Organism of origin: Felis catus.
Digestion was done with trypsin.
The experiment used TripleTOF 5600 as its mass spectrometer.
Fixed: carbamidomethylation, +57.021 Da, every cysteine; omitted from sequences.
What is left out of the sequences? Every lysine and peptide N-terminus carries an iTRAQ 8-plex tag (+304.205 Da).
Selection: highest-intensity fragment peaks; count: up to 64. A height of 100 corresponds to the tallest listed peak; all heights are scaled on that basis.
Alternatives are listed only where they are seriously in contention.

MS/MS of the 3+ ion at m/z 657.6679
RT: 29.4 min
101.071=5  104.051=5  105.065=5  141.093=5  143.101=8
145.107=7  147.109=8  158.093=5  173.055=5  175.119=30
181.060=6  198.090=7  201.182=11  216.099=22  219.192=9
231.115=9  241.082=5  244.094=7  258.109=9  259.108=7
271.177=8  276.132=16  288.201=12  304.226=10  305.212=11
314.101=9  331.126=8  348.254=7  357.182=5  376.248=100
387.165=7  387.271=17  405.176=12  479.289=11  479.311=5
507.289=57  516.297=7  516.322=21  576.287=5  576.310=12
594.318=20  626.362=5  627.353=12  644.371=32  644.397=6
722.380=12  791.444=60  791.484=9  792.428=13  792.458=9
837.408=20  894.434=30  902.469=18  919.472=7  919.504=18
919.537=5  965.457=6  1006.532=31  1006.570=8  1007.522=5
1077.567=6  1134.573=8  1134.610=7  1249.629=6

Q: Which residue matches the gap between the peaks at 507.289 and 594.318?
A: Gap: 87.029 | Match: serine (S) | Residue mass: 87.032

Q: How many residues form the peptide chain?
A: It has 15 residues.

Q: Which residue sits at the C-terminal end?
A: Arginine [R].

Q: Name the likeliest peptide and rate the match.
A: AMSQDGASQFQEVIR (99%)

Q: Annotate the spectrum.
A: 376.248 is b1 | 791.444 is y6 | 507.289 is b2 | 644.371 is y5 | 1006.532 is y8 | 175.119 is y1 | 894.434 is b6 | 216.099 is SQ internal | 516.322 is y4 | 594.318 is b3 | 837.408 is b5 | 902.469 is y7-17 | 919.504 is y7 | 387.271 is y3 | 276.132 is QF internal | 627.353 is y5-17 | 576.310 is b3-18 | 722.380 is b4 | 405.176 is FQE internal | 288.201 is y2 | 479.289 is a2 | 305.212 is cleaved tag | 258.109 is QE internal | 331.126 is SQD internal | 271.177 is y2-17 | 1134.573 is y10 | 348.254 is a1 | 387.165 is FQE-18 internal | 244.094 is QD internal | 1249.629 is y11 | 1077.567 is y9 | 965.457 is b7 | 626.362 is y5-18 | 158.093 is y1-17 | 104.051 is immonium M | 101.071 is immonium Q | 173.055 is DG internal